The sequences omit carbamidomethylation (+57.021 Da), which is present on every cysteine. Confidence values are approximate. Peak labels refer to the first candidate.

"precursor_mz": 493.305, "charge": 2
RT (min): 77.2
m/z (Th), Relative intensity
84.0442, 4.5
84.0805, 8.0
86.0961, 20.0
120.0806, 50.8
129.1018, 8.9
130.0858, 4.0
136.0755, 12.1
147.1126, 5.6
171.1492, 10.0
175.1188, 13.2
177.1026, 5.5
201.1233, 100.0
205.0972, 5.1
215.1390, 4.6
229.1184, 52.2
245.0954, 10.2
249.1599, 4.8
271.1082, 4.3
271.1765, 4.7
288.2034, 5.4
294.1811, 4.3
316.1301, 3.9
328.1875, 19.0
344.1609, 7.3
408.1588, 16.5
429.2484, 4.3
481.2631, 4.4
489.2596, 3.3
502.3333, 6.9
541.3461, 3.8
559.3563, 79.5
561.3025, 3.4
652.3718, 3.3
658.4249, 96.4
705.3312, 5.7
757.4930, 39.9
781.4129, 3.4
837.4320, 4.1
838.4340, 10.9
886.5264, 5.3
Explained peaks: 175.1188 [y1 +R]; 288.2034 [y2 +I]; 502.3333 [y4 +TL]; 559.3563 [y5 +G]; 658.4249 [y6 +V]; 757.4930 [y7 +V]; 229.1184 [b2 +DL]; 328.1875 [b3 +V]; 271.1765 [y2-NH3]; 541.3461 [y5-H2O]; 201.1233 [a2]; 215.1390 [TL internal]; 86.0961 [Imm-L/I]
Rank 1: DLVVGTLIR
Confidence: firm
Calculated monoisotopic mass: 984.5968 Da | Explained intensity: 68% | From protein: Pentatricopeptide repeat-containing protein (KIW84_066295, A0A9D5A8F1)

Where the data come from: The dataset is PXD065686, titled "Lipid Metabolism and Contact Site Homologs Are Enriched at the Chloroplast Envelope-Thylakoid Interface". The sample was obtained from Lathyrus oleraceus. Experimental condition: material: chloroplast membrane fraction; extract: sucrose gradient membrane fraction, in-gel tryptic digest. Proteins were proteolysed with trypsin. The mass spectrometer was Orbitrap Eclipse.